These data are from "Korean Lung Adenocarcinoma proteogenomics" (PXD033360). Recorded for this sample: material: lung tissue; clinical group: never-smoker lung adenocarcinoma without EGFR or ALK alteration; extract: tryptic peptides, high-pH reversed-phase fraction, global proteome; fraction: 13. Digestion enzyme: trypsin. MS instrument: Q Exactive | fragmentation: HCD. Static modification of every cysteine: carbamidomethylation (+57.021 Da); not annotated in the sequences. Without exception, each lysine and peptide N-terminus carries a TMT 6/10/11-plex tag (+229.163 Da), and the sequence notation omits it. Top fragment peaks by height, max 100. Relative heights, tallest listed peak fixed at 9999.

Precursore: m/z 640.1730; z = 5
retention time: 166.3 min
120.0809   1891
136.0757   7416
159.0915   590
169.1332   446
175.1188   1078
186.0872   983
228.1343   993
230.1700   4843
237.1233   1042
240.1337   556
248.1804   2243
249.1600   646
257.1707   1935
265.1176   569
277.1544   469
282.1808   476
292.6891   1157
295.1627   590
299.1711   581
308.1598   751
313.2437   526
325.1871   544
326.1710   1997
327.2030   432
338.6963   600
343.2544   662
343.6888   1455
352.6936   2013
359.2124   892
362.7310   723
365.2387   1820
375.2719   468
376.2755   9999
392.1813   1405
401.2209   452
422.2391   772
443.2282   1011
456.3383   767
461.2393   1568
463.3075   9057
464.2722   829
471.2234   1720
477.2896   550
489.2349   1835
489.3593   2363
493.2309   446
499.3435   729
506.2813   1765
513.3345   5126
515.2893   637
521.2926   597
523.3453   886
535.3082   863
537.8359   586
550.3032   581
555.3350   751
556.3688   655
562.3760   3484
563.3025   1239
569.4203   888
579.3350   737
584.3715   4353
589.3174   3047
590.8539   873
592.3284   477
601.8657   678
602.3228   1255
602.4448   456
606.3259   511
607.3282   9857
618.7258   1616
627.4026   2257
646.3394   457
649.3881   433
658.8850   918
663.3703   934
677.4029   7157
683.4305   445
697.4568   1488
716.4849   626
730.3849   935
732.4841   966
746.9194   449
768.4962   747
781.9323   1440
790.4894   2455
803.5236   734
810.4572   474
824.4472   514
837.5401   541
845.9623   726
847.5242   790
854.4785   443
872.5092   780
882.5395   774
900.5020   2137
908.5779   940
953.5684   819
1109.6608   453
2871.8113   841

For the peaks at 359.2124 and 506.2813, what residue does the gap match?
Here the gap is 147.0689, a match for phenylalanine (F) with its residue mass of 147.0684.

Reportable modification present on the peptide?
No modifications to list.

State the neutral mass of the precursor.
In daltons, 3195.829, from (m/z − 1.00728) × 5.

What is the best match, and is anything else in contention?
{"EFTPPVQAAYQKVVAGVANALAHK": "firm, 99%"}

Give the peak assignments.
| m/z | ion |
|---|---|
| 376.2755 | y1 |
| 513.3345 | y2 |
| 257.1707 | y2^2+ |
| 584.3715 | y3 |
| 292.6891 | y3^2+ |
| 697.4568 | y4 |
| 768.4962 | y5 |
| 882.5395 | y6 |
| 953.5684 | y7 |
| 477.2896 | y7^2+ |
| 1109.6608 | y9 |
| 555.3350 | y9^2+ |
| 590.8539 | y10^2+ |
| 359.2124 | b1 |
| 506.2813 | b2 |
| 607.3282 | b3 |
| 900.5020 | b6 |
| 589.3174 | b3-H2O |
| 579.3350 | a3 |
| 872.5092 | a6 |
| 228.1343 | internal-VAG |
| 299.1711 | internal-VQA |
| 325.1871 | internal-PVQ |
| 327.2030 | internal-VVAG |
| 422.2391 | internal-PPVQ |
| 443.2282 | internal-FTPP |
| 649.3881 | internal-YQK |
| 120.0809 | immonium F |
| 136.0757 | immonium Y |
| 230.1700 | intact tag |

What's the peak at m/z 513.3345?
Assignment for m/z 513.3345: y2, i.e. the last 2 residues (HK), charge 1+.

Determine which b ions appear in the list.
b1, b2, b3 and b6.

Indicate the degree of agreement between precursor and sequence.
Since the calculated m/z is 640.1748, the error works out to -2.8 ppm.

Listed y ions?
y1, y2, y3, y4, y5, y6, y7, y9 and y10.